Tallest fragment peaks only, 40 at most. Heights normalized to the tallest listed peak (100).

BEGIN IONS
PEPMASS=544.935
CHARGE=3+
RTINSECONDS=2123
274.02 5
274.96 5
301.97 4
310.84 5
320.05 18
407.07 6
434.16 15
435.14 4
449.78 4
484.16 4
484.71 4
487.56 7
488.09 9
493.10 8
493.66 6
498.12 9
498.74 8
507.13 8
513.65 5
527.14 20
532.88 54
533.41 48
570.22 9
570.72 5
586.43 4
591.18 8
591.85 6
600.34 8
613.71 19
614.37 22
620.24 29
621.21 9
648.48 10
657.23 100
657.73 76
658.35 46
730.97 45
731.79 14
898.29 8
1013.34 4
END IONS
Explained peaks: 301.97 [b3-H2O]; 310.84 [y5++]; 320.05 [b3]; 407.07 [b4]; 434.16 [y4]; 435.14 [y4 13C]; 449.78 [y7++]; 487.56 [y12+++]; 498.12 [b9-H2O++]; 507.13 [b9++]; 513.65 [y8++]; 570.22 [y9++]; 591.18 [b10-H2O++]; 600.34 [b10++]; 613.71 [y10++]; 620.24 [y5]; 621.21 [y5 13C]; 648.48 [y11-H2O++]; 657.23 [y11++]; 730.97 [y12++]; 898.29 [y7]; 1013.34 [b9]
Proposed peptide: DGFSSLKDYWSTVK
Reliability: very strong, 99%
Monoisotopic mass: 1631.7831 Da | Share of listed intensity explained: 49% | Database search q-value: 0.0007 | Order taken from the database: D1-G2, D8-Y9, S11-K14

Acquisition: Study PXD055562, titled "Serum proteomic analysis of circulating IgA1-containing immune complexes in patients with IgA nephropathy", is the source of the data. Taxon: Homo sapiens. Conditions of this sample: material: blood serum; extract: IgA1 immune complex fraction. Peptides were generated by digestion with trypsin. Run on LTQ Orbitrap Velos. Low-resolution MS/MS; allow 0.5 m/z on fragment masses.